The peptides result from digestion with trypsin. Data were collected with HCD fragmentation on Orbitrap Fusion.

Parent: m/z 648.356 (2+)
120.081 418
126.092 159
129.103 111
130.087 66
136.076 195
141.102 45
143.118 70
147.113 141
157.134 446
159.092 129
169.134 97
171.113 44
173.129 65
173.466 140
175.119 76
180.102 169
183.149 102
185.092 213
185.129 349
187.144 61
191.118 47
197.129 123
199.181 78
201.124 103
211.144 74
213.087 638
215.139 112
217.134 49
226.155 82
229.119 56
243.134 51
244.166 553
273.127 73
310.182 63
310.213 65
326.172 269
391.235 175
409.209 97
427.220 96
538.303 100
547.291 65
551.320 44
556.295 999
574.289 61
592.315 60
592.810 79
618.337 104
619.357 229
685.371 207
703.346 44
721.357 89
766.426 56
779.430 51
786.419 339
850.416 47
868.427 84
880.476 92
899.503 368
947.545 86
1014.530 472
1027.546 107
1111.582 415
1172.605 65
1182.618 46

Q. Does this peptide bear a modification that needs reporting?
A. None.

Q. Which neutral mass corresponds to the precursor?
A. Evaluating 2 × (m/z − 1.00728) gives 1294.697 Da.

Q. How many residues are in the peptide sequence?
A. Number of residues: 11.

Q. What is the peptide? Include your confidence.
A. IAPDLTFFFPK [0.99]

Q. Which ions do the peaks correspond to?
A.
120.08,imm. F
129.10,y1-H2O
130.09,y1-NH3
147.11,y1
157.13,a2
185.09,PD-CO internal
185.13,b2
187.14,LT-CO internal
197.13,LT-H2O internal
201.12,DL-CO internal
213.09,PD internal
215.14,LT internal
226.16,y2-H2O
229.12,DL internal
244.17,y2
326.17,PDL internal
391.24,y3
427.22,PDLT internal
538.30,y4
547.29,y9-H2O++
556.30,y9++
574.29,PDLTF internal
685.37,y5
721.36,PDLTFF internal
786.42,y6
899.50,y7
1014.53,y8
1111.58,y9
1182.62,y10

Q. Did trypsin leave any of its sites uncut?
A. No site was missed.

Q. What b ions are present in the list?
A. b2.